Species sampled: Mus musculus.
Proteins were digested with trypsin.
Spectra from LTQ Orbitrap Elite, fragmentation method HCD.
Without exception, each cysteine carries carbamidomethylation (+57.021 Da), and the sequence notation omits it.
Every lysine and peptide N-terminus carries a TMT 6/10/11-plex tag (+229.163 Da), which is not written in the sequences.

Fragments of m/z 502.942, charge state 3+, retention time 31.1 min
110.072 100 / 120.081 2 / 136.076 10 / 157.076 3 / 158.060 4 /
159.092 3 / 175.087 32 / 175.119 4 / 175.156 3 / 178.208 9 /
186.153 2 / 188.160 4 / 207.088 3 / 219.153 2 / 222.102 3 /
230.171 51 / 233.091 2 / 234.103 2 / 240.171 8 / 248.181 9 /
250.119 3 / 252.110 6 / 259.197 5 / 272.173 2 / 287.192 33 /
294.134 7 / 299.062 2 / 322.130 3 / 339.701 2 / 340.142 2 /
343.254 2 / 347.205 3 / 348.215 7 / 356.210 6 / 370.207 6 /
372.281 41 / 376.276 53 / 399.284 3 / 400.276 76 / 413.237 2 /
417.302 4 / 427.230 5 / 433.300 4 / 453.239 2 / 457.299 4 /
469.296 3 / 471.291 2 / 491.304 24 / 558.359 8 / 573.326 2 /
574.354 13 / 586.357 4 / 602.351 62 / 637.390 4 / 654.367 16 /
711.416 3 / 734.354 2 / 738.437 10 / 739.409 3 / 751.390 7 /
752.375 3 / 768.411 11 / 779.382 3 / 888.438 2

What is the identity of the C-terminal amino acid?
K, that is, lysine.

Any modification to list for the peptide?
The answer is yes: oxidation on W3.

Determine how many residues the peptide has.
Residues: 8.

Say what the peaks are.
y1 +K = 376.276, y2 +D = 491.304, y3 +Y = 654.367, y4 +N = 768.411, y5^2+ +H = 453.239, b1 +G = 287.192, b2 +I = 400.276, b3 +W[+15.9949] = 602.351, b4 +H = 739.409, b4^2+ = 370.207, b5^2+ +N = 427.230, y4-NH3 = 751.390, y5-NH3 = 888.438, a1 = 259.197, a2 = 372.281, a3 = 574.354, a4 = 711.416, internal HN = 252.110, internal W[+15.9949]H = 340.142, imm(H) = 110.072, imm(Y) = 136.076, imm(W) = 159.092, cleaved tag = 230.171

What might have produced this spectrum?
1. GIW[+15.9949]HNYDK, probability 90%